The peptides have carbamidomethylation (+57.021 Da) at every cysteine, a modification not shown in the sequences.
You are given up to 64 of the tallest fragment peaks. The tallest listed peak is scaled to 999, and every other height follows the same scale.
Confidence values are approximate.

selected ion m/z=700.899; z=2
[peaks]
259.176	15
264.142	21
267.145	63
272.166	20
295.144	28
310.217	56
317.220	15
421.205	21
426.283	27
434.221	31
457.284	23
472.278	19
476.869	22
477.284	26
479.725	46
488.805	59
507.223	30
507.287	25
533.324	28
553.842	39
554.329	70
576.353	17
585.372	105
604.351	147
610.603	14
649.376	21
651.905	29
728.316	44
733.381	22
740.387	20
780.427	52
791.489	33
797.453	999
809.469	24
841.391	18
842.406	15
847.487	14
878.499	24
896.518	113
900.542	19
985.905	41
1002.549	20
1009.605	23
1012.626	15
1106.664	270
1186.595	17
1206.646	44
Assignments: {"585.372": "y5", "797.453": "y7", "896.518": "y8", "1009.605": "y9", "1106.664": "y10", "295.144": "b2", "604.351": "b5", "780.427": "y7-NH3", "878.499": "y8-H2O", "267.145": "a2", "576.353": "a5", "457.284": "internal FPLV"}
Plausible peptides:
* FFPLVPDLLSPR | probable, 90%
Calculated mass: 1399.7864 Da; Cleavages seen: 5 of 11; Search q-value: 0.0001; Organism: Homo sapiens; Measured neutral mass: 1399.783 Da

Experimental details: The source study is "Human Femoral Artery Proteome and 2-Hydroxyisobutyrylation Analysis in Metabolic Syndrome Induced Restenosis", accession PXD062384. Taxon: Homo sapiens. Digested with trypsin. Instrument of acquisition: timsTOF Pro. Multiply charged fragments may be listed at their singly charged m/z, since the data were charge-deconvoluted.